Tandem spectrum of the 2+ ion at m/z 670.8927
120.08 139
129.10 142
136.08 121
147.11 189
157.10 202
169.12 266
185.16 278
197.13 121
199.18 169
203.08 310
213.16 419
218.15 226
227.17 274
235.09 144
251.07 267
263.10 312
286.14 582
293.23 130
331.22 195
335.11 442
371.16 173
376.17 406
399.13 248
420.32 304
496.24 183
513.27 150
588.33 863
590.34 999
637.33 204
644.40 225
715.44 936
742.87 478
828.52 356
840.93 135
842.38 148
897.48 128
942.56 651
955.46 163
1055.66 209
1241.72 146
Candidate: VGELNIAEALIAK
Assignment confidence: 99%
Also possible: n/a
Mods: none
Error: -0.2 ppm
Backbone bonds with an ion: 10 of 12
Order taken from the database: E8-A9
Assignments:
120.08 139 ?
129.10 142 a(2)
136.08 121 ?
147.11 189 y(1)
157.10 202 b(2)
169.12 266 ?
185.16 278 ?
197.13 121 ?
199.18 169 ?
203.08 310 ?
213.16 419 ?
218.15 226 y(2)
227.17 274 ?
235.09 144 ?
251.07 267 ?
263.10 312 ?
286.14 582 b(3)
293.23 130 ?
331.22 195 ?
335.11 442 ?
371.16 173 ?
376.17 406 ?
399.13 248 ?
420.32 304 ?
496.24 183 b(5)-NH3
513.27 150 b(5)
588.33 863 ?
590.34 999 ?
637.33 204 ?
644.40 225 y(6)
715.44 936 y(7)
742.87 478 ?
828.52 356 y(8)
840.93 135 ?
842.38 148 ?
897.48 128 b(9)
942.56 651 y(9)
955.46 163 ?
1055.66 209 y(10)
1241.72 146 y(12)

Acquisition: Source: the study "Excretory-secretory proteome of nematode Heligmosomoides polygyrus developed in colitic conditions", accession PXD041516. Sample source (organism): Heligmosomoides polygyrus bakeri. Sample conditions: material: excretory-secretory products; time: L4 stage (6 days post infection). The enzyme used for digestion was trypsin. Data acquired on LTQ Orbitrap Elite.